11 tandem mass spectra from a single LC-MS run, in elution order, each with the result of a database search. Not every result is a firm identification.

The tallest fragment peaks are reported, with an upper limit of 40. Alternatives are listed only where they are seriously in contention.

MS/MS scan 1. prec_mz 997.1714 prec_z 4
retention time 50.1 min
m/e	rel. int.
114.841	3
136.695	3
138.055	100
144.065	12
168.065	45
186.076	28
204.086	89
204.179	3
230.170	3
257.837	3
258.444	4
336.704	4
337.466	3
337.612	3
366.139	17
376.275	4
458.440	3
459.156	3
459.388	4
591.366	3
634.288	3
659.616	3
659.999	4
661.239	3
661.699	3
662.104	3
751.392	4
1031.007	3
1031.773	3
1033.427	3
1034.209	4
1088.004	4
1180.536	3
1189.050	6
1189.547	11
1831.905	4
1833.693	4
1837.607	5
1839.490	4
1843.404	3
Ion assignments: none
Leading candidate: unidentified
Neutral mass: 3984.656 Da

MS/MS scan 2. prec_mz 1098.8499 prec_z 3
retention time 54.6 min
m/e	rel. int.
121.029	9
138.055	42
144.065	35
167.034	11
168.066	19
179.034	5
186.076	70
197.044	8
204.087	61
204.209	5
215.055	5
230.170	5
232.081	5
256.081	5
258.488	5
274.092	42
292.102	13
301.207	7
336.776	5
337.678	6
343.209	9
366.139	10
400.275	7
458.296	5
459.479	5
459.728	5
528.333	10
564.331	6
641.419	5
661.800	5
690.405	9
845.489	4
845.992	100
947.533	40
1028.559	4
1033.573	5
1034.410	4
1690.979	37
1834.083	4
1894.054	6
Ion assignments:
- y3, 343.209
- y6, 690.405
- b1, 301.207
- b2, 400.275
- b3, 528.333
- b4, 641.419
- oxonium HexNAc fragment, 138.055
- oxonium HexNAc fragment, 144.065
- oxonium HexNAc-2H2O, 168.066
- oxonium HexNAc-H2O, 186.076
- oxonium HexNAc, 204.087
- oxonium NeuAc-H2O, 274.092
- oxonium NeuAc, 292.102
- oxonium HexHexNAc, 366.139
- Y0^3, 564.331
- Y0^2, 845.992
- Y1^2, 947.533
- Y0, 1690.979
- Y1, 1894.054
- whole tag, 230.170
Leading candidate: (+229.16)-AVQITTSAPHLPAR plus O-linked sugar of composition HexNAc2Hex2NeuAc3 (+1603.551 Da), site not determined
Confidence in the match: 90%
Neutral mass: 3293.528 Da

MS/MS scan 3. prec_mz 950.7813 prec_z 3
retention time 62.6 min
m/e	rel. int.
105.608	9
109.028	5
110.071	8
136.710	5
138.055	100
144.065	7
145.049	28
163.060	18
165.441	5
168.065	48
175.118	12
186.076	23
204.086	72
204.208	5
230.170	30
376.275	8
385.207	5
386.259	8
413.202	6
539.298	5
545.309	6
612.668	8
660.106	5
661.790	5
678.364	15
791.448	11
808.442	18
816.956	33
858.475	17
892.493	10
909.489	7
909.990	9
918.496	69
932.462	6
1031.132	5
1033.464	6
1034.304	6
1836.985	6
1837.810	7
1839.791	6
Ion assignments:
- y1, 376.275
- b2, 386.259
- b4, 678.364
- b5, 791.448
- b6, 892.493
- oxonium HexNAc fragment, 138.055
- oxonium HexNAc fragment, 144.065
- oxonium HexNAc-2H2O, 168.065
- oxonium HexNAc-H2O, 186.076
- oxonium HexNAc, 204.086
- Y1^3, 612.668
- Y0^2, 816.956
- Y1^2, 918.496
- immonium H, 110.071
- whole tag, 230.170
Leading candidate: (+229.16)-GVYELTHNN(+1216.42)K(+229.16) as its M+1 isotope
Confidence in the match: 90%
Chemical formula: C113[13C]8H195N19[15N]2O56
Calculated mass: 2848.3266 Da
Matched intensity: 68%
Cleavages seen: 5 of 9
Organism: Mus musculus
Neutral mass: 2849.322 Da (M+1 peak)
Order not fixed by the main ion series: G1-V2, Y3-E4, H7-N9

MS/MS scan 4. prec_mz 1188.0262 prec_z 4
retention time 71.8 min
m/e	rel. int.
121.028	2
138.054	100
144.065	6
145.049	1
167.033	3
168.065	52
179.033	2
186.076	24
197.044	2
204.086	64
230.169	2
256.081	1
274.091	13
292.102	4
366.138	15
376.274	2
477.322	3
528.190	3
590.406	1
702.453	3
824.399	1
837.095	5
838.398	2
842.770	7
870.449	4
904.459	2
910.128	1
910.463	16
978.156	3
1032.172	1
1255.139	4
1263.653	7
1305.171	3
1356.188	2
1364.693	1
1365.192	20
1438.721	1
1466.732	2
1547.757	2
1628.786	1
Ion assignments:
- y1, 376.274
- y2, 477.322
- y3, 590.406
- b2, 702.453
- b10^2, 838.398
- oxonium HexNAc fragment, 138.054
- oxonium HexNAc fragment, 144.065
- oxonium HexNAc-2H2O, 168.065
- oxonium HexNAc-H2O, 186.076
- oxonium HexNAc, 204.086
- oxonium HexHexNAc, 366.138
- oxonium Hex2HexNAc, 528.190
- Y0^3, 842.770
- Y1^3, 910.463
- Y2^3, 978.156
- Y3^3, 1032.172
- Y0^2, 1263.653
- Y1^2, 1365.192
- Y2^2, 1466.732
- Y3^2, 1547.757
- Y4^2, 1628.786
- whole tag, 230.169
Leading candidate: (+229.16)-K(+229.16)DTC(+57.02)AQEC(+57.02)SHFNLTK(+229.16) carrying about 2223 Da of N-glycan of unsettled composition
Confidence in the match: 90%
Neutral mass: 4748.076 Da

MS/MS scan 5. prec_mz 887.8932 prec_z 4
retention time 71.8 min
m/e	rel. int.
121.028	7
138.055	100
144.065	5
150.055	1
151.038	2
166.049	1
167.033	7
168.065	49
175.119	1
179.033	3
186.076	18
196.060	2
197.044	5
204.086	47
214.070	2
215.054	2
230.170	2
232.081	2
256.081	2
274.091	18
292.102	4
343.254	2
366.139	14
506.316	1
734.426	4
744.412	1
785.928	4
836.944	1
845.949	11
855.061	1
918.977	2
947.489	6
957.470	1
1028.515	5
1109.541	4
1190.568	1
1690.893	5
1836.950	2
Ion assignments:
- y1, 175.119
- b1, 343.254
- b2, 506.316
- b4, 734.426
- oxonium HexNAc fragment, 138.055
- oxonium HexNAc fragment, 144.065
- oxonium HexNAc-2H2O, 168.065
- oxonium HexNAc-H2O, 186.076
- oxonium HexNAc, 204.086
- oxonium NeuAc-H2O, 274.091
- oxonium NeuAc, 292.102
- oxonium HexHexNAc, 366.139
- Y0^2, 744.412
- Y1^2, 845.949
- Y1+Fuc^2, 918.977
- Y2^2, 947.489
- Y3^2, 1028.515
- Y4^2, 1109.541
- Y5^2, 1190.568
- Y1, 1690.893
- Y1+Fuc, 1836.950
- whole tag, 230.170
Leading candidate: (+229.16)-LYLDHNN(+2059.73)LTR as its M+1 isotope
Confidence in the match: 90%
Chemical formula: C142[13C]4H236N23[15N]O76
Calculated mass: 3546.5445 Da
Matched intensity: 88%
Cleavages seen: 4 of 9
Organism: Mus musculus
Neutral mass: 3547.544 Da (M+1 peak)
Order not fixed by the main ion series: L3-D4, H5-T9

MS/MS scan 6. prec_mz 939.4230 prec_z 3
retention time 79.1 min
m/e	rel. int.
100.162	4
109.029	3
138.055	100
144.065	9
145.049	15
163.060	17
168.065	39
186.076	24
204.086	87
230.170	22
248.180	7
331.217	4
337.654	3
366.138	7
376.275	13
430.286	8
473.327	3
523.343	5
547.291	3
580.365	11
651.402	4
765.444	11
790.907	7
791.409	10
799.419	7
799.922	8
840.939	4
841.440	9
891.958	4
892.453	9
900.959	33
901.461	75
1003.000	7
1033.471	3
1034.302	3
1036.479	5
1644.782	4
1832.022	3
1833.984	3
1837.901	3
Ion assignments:
- y1, 376.275
- y2, 523.343
- y3, 580.365
- y4, 651.402
- y5, 765.444
- oxonium HexNAc fragment, 138.055
- oxonium HexNAc fragment, 144.065
- oxonium HexNAc-2H2O, 168.065
- oxonium HexNAc-H2O, 186.076
- oxonium HexNAc, 204.086
- oxonium HexHexNAc, 366.138
- Y0^2, 799.419
- Y1^2, 900.959
- whole tag, 230.170
- Y0^2 isotope, 799.922
- Y1^2 isotope, 901.461
Leading candidate: (+229.16)-N(+1216.42)TSWDNAGFK(+229.16) as its M+2 isotope
Confidence in the match: 90%
Chemical formula: C112[13C]8H186N18[15N]2O56
Calculated mass: 2813.2531 Da
Matched intensity: 76%
Cleavages seen: 5 of 9
Organism: Mus musculus
Neutral mass: 2815.247 Da (M+2 peak)
Order not fixed by the main ion series: N1-D5

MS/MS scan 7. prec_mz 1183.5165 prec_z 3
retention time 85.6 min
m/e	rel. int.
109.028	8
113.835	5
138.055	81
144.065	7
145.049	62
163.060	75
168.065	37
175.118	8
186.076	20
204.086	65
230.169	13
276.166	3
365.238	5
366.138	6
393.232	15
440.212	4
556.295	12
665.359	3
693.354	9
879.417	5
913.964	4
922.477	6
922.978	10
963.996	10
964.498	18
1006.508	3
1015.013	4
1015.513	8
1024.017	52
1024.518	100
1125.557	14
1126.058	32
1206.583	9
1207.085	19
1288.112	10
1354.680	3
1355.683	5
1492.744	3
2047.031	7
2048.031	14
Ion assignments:
- y1, 175.118
- y2, 276.166
- b1, 393.232
- b2, 556.295
- b3, 693.354
- b5, 879.417
- b5^2, 440.212
- b9, 1355.683
- a1, 365.238
- a3, 665.359
- oxonium HexNAc fragment, 138.055
- oxonium HexNAc fragment, 144.065
- oxonium HexNAc-2H2O, 168.065
- oxonium HexNAc-H2O, 186.076
- oxonium HexNAc, 204.086
- oxonium HexHexNAc, 366.138
- Y0^2, 922.477
- Y1^2, 1024.017
- Y2^2, 1125.557
- Y3^2, 1206.583
- Y1, 2047.031
- whole tag, 230.169
- Y0^2 isotope, 922.978
- Y1^2 isotope, 1024.518
- Y2^2 isotope, 1126.058
- Y3^2 isotope, 1207.085
- Y1 isotope, 2048.031
Leading candidate: (+229.16)-YYHGELSYLN(+1702.58)VTR as its M+2 isotope
Confidence in the match: 90%
Chemical formula: C146[13C]4H233N22[15N]O74
Calculated mass: 3545.5281 Da
Matched intensity: 72%
Cleavages seen: 7 of 12
Neutral mass: 3547.528 Da (M+2 peak)
Order not fixed by the main ion series: G4-E5, L6-L9, N10-V11

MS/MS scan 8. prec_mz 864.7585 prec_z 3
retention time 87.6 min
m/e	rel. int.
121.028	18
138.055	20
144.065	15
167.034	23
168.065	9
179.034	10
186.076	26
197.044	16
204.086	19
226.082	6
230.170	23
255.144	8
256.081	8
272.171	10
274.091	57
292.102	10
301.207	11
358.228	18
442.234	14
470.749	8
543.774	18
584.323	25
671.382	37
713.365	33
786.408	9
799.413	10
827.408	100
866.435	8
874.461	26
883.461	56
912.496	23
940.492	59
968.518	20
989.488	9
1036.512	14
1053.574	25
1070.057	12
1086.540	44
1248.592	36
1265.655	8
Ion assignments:
- y2, 272.171
- y6, 671.382
- y7, 786.408
- y8, 883.461
- y8^2, 442.234
- b1, 301.207
- b2, 358.228
- b4, 584.323
- b5, 713.365
- b6, 827.408
- b7, 940.492
- b8, 1053.574
- b10, 1265.655
- y2-NH3, 255.144
- y8-NH3, 866.435
- a6, 799.413
- a7, 912.496
- oxonium HexNAc fragment, 138.055
- oxonium HexNAc fragment, 144.065
- oxonium HexNAc-2H2O, 168.065
- oxonium HexNAc-H2O, 186.076
- oxonium HexNAc, 204.086
- oxonium NeuAc-H2O, 274.091
- oxonium NeuAc, 292.102
- Y0^2, 968.518
- Y1^2, 1070.057
- whole tag, 230.170
Leading candidate: (+229.16)-AGPEENLIPDAQVT(+656.23)PR
Confidence in the match: 90%
Chemical formula: C106[13C]4H179N24[15N]O46
Calculated mass: 2591.2541 Da
Precursor mass error: -0.1 ppm
Matched intensity: 74%
Cleavages seen: 10 of 15
Organism: Mus musculus
Neutral mass: 2591.254 Da
Order not fixed by the main ion series: P3-E4, A11-T14, P15-R16

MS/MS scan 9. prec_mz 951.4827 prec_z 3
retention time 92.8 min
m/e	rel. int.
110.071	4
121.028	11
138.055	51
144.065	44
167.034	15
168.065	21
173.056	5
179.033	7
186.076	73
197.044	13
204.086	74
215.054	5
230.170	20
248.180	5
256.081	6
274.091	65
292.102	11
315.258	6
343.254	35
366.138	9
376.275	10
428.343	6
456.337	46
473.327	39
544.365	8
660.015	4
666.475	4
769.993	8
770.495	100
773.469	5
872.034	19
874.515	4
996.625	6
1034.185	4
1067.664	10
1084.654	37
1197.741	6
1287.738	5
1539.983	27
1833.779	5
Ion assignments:
- y1, 376.275
- y2, 473.327
- y3, 544.365
- y5, 773.469
- y6, 874.515
- y8, 1084.654
- y9, 1197.741
- b1, 343.254
- b2, 456.337
- b4, 666.475
- b7, 996.625
- b8, 1067.664
- a1, 315.258
- a2, 428.343
- oxonium HexNAc fragment, 138.055
- oxonium HexNAc fragment, 144.065
- oxonium HexNAc-2H2O, 168.065
- oxonium HexNAc-H2O, 186.076
- oxonium HexNAc, 204.086
- oxonium NeuAc-H2O, 274.091
- oxonium NeuAc, 292.102
- oxonium HexHexNAc, 366.138
- Y0^2, 770.495
- Y1^2, 872.034
- Y0, 1539.983
- whole tag, 230.170
Leading candidate: (+229.16)-LIPLTTQAPK(+229.16) + O-linked sugar of composition HexNAc2Hex2NeuAc2 (+1312.455 Da) (site open)
Confidence in the match: 90%
Neutral mass: 2851.426 Da

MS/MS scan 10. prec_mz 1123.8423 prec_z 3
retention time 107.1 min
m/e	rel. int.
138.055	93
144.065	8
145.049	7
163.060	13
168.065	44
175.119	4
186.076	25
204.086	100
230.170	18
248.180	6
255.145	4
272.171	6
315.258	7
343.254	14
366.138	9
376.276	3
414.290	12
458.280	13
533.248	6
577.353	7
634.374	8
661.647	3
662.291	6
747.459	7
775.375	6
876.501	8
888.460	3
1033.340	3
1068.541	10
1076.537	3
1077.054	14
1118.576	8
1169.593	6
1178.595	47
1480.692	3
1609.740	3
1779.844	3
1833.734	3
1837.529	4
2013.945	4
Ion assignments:
- y1, 175.119
- y2, 272.171
- y4, 533.248
- y5, 662.291
- y6, 775.375
- y7, 888.460
- y9, 1076.537
- b1, 343.254
- b2, 414.290
- b3, 577.353
- b4, 634.374
- b5, 747.459
- b6, 876.501
- y2-NH3, 255.145
- a1, 315.258
- oxonium HexNAc fragment, 138.055
- oxonium HexNAc fragment, 144.065
- oxonium HexNAc-2H2O, 168.065
- oxonium HexNAc-H2O, 186.076
- oxonium HexNAc, 204.086
- oxonium HexHexNAc, 366.138
- Y0^2, 1077.054
- Y1^2, 1178.595
- whole tag, 230.170
Leading candidate: (+229.16)-LAYGIESN(+1216.42)STLLEC(+57.02)TPR
Confidence in the match: 90%
Chemical formula: C136[13C]4H230N25[15N]O66S
Calculated mass: 3368.5266 Da
Precursor mass error: -6.4 ppm
Matched intensity: 83%
Cleavages seen: 13 of 16
Organism: Mus musculus
Neutral mass: 3368.505 Da
Order not fixed by the main ion series: S7-N8, S9-T10, C14-T15

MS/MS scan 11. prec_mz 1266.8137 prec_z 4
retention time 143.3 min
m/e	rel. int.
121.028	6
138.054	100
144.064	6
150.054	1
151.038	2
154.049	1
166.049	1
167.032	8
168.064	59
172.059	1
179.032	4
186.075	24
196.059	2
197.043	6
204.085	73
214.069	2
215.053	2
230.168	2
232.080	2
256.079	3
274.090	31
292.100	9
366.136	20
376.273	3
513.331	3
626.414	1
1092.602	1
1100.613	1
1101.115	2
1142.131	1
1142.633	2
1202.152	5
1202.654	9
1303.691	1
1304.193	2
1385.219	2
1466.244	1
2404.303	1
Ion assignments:
- y1, 376.273
- y2, 513.331
- y3, 626.414
- oxonium HexNAc fragment, 138.054
- oxonium HexNAc fragment, 144.064
- oxonium HexNAc-2H2O, 168.064
- oxonium HexNAc-H2O, 186.075
- oxonium HexNAc, 204.085
- oxonium HexHexNAc, 366.136
- Y0^2, 1100.613
- Y1^2, 1202.152
- Y2^2, 1303.691
- whole tag, 230.168
- Y0^2 isotope, 1101.115
- Y1^2 isotope, 1202.654
- Y2^2 isotope, 1304.193
Leading candidate: (+229.16)-GLGFNLTELAEAEIHK(+229.16) carrying about 2864 Da of N-glycan of unsettled composition
Confidence in the match: 90%
Neutral mass: 5063.226 Da

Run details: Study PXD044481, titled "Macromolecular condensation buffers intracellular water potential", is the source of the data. The sample derives from Mus musculus. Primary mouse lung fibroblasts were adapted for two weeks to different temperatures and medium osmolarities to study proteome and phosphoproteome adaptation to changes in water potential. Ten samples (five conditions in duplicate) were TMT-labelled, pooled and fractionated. The digest was prepared with trypsin. Fragmentation: HCD; instrument: Q Exactive.